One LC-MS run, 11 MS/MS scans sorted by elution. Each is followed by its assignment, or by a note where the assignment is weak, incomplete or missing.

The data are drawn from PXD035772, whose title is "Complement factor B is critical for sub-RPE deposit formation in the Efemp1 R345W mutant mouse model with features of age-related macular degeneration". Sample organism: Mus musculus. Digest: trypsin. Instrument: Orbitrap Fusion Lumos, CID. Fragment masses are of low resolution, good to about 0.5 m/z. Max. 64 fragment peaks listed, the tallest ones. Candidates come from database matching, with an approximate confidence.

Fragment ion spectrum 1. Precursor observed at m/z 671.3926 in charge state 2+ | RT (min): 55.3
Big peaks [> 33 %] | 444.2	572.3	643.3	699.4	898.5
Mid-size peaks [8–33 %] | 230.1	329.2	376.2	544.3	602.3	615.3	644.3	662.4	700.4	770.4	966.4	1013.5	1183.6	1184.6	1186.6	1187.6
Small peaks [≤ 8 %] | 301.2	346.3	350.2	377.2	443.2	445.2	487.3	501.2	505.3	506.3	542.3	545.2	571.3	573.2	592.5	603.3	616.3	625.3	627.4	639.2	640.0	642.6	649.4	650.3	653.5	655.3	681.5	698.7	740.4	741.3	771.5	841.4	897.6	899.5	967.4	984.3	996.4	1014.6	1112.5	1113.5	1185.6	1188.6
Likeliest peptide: (tmt)-VDGAAPPEK(tmt) [99%]
Molecular formula: C54[13C]8H102N12[15N]2O18
From protein: All-trans-retinol dehydrogenase [NAD(+)] ADH7 (Adh7, Q64437)
Measured neutral mass: 1340.771 Da
Marked peaks:
ion	m/z
a1	301.2
b1	329.2
y1	376.2
y1+i	377.2
b2	444.2
b2+i	445.2
b3	501.2
y2	505.3
y2+i	506.3
a4	544.3
b4	572.3
b4+i	573.2
y3	602.3
y3+i	603.3
a5	615.3
b5-H2O	625.3
b5	643.3
b5+i	644.3
precursor-H2O²⁺	662.4
y4	699.4
y4+i	700.4
b6	740.4
b6+i	741.3
y5	770.4
y5+i	771.5
y6	841.4
y7	898.5
y7+i	899.5
b8	966.4
b8+i	967.4
y8	1013.5
y8+i	1014.6

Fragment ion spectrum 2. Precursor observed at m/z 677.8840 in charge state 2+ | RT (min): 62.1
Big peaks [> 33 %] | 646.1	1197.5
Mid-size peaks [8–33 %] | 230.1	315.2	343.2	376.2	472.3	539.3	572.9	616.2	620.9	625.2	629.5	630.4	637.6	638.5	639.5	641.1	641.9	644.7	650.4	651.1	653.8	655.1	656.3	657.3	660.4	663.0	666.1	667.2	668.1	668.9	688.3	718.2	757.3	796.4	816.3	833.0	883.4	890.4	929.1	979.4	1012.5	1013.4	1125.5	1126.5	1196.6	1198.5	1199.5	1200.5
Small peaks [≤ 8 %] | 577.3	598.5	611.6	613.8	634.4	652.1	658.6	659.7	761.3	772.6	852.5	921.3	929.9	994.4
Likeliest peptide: (tmt)-IESEQYK(tmt) [99%]
Molecular formula: C55[13C]8H101N11[15N]2O19
From protein: Arf-GAP with GTPase, ANK repeat and PH domain-containing protein 2 (Agap2, Q3UHD9)
Measured neutral mass: 1353.753 Da
Marked peaks:
ion	m/z
a1	315.2
b1	343.2
y1	376.2
b2	472.3
y2	539.3
y3	667.2
y3+i	668.1
precursor-H2O²⁺	668.9
b4	688.3
y4	796.4
b5	816.3
y5	883.4
b6	979.4
y6-H2O	994.4
y6	1012.5
y6+i	1013.4

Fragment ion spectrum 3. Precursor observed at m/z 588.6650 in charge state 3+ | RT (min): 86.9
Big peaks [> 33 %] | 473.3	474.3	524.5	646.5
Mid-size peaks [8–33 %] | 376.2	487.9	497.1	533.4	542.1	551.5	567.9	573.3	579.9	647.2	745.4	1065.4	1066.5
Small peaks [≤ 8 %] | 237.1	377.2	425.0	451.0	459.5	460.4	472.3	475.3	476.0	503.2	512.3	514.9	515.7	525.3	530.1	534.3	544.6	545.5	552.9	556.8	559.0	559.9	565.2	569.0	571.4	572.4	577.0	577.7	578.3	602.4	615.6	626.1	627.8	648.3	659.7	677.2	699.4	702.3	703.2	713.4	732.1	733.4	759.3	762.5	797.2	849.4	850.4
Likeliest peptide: (tmt)-SSTEQSSEILPK(tmt) [90%]
Molecular formula: C70[13C]8H132N16[15N]2O27
From protein: Rab proteins geranylgeranyltransferase component A 1 (Chm, Q9QXG2)
Measured neutral mass: 1762.973 Da
Marked peaks:
ion	m/z
y1	376.2
y1+i	377.2
y2	473.3
y2+i	474.3
b8-H2O²⁺	524.5
b8²⁺	533.4
b10²⁺	646.5
y4	699.4
b5-NH3	745.4
b5	762.5
b6	849.4
b6+i	850.4
b8	1065.4

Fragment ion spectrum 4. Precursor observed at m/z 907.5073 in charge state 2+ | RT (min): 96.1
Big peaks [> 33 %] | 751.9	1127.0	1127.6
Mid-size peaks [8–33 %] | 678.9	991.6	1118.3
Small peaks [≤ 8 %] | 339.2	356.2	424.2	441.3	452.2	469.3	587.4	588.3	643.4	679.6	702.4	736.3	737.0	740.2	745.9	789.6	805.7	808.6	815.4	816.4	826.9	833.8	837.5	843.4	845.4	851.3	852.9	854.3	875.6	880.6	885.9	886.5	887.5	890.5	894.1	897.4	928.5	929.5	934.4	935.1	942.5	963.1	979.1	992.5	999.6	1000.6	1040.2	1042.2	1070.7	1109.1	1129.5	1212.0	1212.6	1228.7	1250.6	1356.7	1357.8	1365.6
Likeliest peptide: (tmt)-QNDVEIPSPTQK(tmt) [90%]
Molecular formula: C73[13C]8H134N18[15N]2O26
From protein: Phosphodiesterase (Pde4b, B1AWC9)
Measured neutral mass: 1813.000 Da
Marked peaks:
ion	m/z
y4	702.4
y5	789.6
b5	815.4
b5+i	816.4
y6	886.5
b6	928.5
y7	999.6

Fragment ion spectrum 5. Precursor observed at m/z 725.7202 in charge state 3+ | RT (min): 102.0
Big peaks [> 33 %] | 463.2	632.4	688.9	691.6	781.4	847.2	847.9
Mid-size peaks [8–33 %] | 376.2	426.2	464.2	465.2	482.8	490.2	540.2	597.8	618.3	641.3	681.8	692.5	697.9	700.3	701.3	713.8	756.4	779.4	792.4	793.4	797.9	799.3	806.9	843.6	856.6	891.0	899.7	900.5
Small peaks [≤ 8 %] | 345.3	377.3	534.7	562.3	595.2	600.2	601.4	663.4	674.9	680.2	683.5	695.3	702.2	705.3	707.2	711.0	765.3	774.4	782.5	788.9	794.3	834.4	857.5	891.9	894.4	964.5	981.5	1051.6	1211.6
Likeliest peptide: (tmt)-DLHQQLDDSIYQNK(tmt) [99%]
Molecular formula: C89[13C]8H153N23[15N]2O31
From protein: Myosin, heavy chain 15 (Myh15, E9Q264)
Measured neutral mass: 2174.139 Da
Marked peaks:
ion	m/z
b1	345.3
y1	376.2
y1+i	377.3
b5²⁺	426.2
b6²⁺	482.8
y2	490.2
b3	595.2
y3-NH3	601.4
y3	618.3
b9-H2O²⁺	632.4
b9²⁺	641.3
b10-H2O²⁺	688.9
b10²⁺	697.9
b4-H2O	705.3
b11²⁺	779.4
y4	781.4
y4+i	782.5
b12²⁺	843.6
y5	894.4
b13²⁺	900.5
y6	981.5
y8	1211.6

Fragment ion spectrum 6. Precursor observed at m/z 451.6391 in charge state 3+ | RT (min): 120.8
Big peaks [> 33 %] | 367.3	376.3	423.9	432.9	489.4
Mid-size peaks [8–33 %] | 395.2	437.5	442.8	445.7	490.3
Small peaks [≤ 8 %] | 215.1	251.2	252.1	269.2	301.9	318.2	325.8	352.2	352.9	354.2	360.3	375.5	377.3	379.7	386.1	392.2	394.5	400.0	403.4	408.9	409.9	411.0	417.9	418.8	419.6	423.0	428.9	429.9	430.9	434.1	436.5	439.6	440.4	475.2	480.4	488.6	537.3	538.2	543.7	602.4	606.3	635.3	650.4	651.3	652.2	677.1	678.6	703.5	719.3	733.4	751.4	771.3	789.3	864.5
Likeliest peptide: (tmt)-HAVLTLLK(tmt) [98%]
Molecular formula: C58[13C]8H115N13[15N]2O14
From protein: Tuberin (Tsc2, Q61037)
Measured neutral mass: 1351.895 Da
Marked peaks:
ion	m/z
b4²⁺	325.8
y4²⁺	352.2
b1 or b5-H2O²⁺	367.3
y1	376.3
y1+i	377.3
y5²⁺	408.9
b6-H2O²⁺	423.9
b6²⁺	432.9
precursor-H2O³⁺	445.7
y2	489.4
y2+i	490.3
b3	537.3
b3+i	538.2
y3	602.4
b4	650.4
y4	703.5
b5	751.4
b6	864.5

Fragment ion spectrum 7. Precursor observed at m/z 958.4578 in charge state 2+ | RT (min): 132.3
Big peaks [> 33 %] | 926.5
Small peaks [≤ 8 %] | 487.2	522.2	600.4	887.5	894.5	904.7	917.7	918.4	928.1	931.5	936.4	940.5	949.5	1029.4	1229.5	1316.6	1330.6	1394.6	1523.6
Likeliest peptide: (tmt)-QELSTVNM(ox)MDEFAR [50%]; else (tmt)-QELSTVNMM(ox)DEFAR [40%]
From protein: Guided entry of tail-anchored proteins factor 1 (Get1, Q8K0D7)
Measured neutral mass: 1914.901 Da
Marked peaks for the leading candidate:
ion	m/z
b2	487.2
y4	522.2
b6	887.5
b10	1394.6

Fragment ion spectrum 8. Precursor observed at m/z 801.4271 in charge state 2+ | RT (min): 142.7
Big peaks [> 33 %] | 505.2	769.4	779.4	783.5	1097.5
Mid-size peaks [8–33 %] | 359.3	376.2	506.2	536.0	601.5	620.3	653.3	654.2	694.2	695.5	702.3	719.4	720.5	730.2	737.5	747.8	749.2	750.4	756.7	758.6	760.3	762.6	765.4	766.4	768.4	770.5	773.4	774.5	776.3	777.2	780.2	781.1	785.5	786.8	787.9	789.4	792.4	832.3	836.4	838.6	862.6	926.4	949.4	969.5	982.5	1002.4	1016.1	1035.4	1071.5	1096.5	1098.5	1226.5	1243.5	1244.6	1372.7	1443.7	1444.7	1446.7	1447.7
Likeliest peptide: (tmt)-EFFISEDEK(tmt) [99%]
Molecular formula: C68[13C]8H114N12[15N]2O23
From protein: tRNA wybutosine-synthesizing protein 5 (Tyw5, A2RSX7)
Measured neutral mass: 1600.840 Da
Marked peaks:
ion	m/z
b1	359.3
y1	376.2
y2	505.2
b2	506.2
y3	620.3
b3	653.3
b3+i	654.2
b4	766.4
precursor-H2O²⁺	792.4
y5	836.4
y6	949.4
b6	982.5
y7	1096.5
b7	1097.5
b7+i	1098.5
b8	1226.5
y8	1243.5
y8+i	1244.6

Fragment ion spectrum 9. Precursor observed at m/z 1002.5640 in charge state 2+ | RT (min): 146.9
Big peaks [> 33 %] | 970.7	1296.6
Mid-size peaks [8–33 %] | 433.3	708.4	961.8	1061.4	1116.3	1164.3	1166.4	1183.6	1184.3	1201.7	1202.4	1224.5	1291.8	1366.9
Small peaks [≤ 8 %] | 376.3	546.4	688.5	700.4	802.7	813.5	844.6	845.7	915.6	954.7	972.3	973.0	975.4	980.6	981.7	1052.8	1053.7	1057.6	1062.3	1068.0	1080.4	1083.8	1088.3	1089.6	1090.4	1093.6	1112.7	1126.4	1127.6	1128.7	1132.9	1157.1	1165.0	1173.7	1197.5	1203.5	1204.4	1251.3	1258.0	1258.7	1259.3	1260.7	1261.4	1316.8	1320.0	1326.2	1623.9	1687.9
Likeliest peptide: (tmt)-SPSAQLM(ox)EQVAQLK(tmt) [90%]
Molecular formula: C81[13C]8H152N20[15N]2O27S
From protein: Dynactin subunit 1 (Dctn1, O08788)
Measured neutral mass: 2003.113 Da
Marked peaks:
ion	m/z
y1	376.3
y4	688.5
b5	700.4
y10-H2O²⁺ or y10-NH3²⁺	708.4
b6	813.5
y13²⁺	844.6
y6	915.6
a8	1061.4
b8	1089.6
y8-H2O	1173.7
b10	1316.8
y13	1687.9

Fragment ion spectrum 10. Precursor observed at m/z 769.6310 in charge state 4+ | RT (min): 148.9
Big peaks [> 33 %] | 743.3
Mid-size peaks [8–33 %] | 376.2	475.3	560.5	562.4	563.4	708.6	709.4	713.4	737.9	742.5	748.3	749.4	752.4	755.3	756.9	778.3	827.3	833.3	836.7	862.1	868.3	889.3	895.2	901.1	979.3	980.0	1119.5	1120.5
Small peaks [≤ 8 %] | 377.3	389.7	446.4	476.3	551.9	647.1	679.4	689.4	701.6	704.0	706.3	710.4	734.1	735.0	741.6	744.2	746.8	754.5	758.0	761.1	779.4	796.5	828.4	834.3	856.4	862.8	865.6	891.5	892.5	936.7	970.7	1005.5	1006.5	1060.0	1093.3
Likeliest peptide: (tmt)-SSFQVLNNPQAQQGC(cam)SC(cam)GSSFSVK(tmt) [90%]
Molecular formula: C124[13C]8H209N35[15N]2O43S2
From protein: Iron-sulfur cluster assembly 2 homolog, mitochondrial (Isca2, Q9DCB8)
Measured neutral mass: 3074.495 Da
Marked peaks:
ion	m/z
y1	376.2
y1+i	377.3
y2	475.3
y2+i	476.3
y3	562.4
y3+i	563.4
b4	679.4
y4	709.4
y4+i	710.4
b5	778.3
y5	796.5
b13²⁺	836.7
b6	891.5
b7	1005.5
b8	1119.5
b8+i	1120.5

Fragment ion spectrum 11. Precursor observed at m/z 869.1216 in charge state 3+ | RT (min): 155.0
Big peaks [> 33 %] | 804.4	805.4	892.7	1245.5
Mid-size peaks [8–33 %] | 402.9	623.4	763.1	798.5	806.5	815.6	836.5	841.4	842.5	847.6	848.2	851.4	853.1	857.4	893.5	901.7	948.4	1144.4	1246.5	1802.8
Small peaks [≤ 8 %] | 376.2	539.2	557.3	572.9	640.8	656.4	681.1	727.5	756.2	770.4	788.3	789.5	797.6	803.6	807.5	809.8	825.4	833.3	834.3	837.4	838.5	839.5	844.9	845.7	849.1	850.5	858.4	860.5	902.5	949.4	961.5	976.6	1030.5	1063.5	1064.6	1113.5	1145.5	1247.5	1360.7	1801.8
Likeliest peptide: (tmt)-C(cam)VAC(cam)NNPVTPSLSTAPPSFK(tmt) [90%]
Molecular formula: C108[13C]8H187N27[15N]2O34S2
From protein: E3 SUMO-protein ligase RanBP2 (Ranbp2, Q9ERU9)
Measured neutral mass: 2604.343 Da
Marked peaks:
ion	m/z
y1	376.2
y5²⁺	402.9
y10-H2O²⁺ or b9²⁺	623.4
b12-H2O²⁺	763.1
y5	804.4
y5+i	805.4
b13²⁺	815.6
b15-H2O²⁺	892.7
b15²⁺	901.7
b6	948.4
b6+i	949.4
y7	976.6
y8	1063.5
y8+i	1064.6
b8	1144.4
b8+i	1145.5
b9	1245.5
b9+i	1246.5
y11	1360.7
b15	1801.8
b15+i	1802.8